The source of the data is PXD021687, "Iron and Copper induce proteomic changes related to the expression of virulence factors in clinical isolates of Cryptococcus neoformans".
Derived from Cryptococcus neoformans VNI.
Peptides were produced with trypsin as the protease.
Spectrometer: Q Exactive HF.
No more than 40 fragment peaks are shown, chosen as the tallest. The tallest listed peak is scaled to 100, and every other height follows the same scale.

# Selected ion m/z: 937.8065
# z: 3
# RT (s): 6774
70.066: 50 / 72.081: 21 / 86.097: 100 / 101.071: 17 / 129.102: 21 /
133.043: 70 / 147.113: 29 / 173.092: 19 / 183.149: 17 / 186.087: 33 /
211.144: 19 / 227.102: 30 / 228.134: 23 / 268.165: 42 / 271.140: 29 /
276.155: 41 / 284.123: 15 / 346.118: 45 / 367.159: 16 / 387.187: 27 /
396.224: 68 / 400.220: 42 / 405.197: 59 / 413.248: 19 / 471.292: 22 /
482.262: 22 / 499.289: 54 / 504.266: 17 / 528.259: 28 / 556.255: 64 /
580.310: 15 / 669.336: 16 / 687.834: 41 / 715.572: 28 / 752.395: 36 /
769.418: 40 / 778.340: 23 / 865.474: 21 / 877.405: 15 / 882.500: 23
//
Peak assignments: y1 at 147.113, y2 at 276.155, y3 at 405.197, y4 at 504.266, y6 at 778.340, y7 at 877.405, y12++ at 687.834, b2 at 173.092, b4 at 400.220, b5 at 499.289, b8 at 769.418, b9 at 882.500, y1-H2O at 129.102, y3-H2O at 387.187, b3-H2O at 268.165, b5-NH3 at 482.262, b8-NH3 at 752.395, b9-NH3 at 865.474, a5 at 471.292, int LP-CO at 183.149, int GQ at 186.087, int LP at 211.144, int PE at 227.102, int LN at 228.134, int NVG at 271.140, int PEG at 284.123, int GQC(cam) at 346.118, int PIGQ at 396.224, int PIGQC(cam) at 556.255, imm P at 70.066, imm V at 72.081, imm L/I at 86.097, imm Q at 101.071, imm C(cam) at 133.043
First choice: ATLNVGNVLPIGQC(cam)PEGTIVC(cam)NVEEK (90%)
Monoisotopic mass: 2810.3943 Da; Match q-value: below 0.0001; Source protein: Large subunit ribosomal protein L8 (CNAG_05232, J9VJ71); Taxon: Cryptococcus neoformans; Neutral mass: 2810.398 Da; Residues whose order the peaks leave open: A1-T2, L3-N4, G6-V8, P10-C14, P15-I19, C21-N22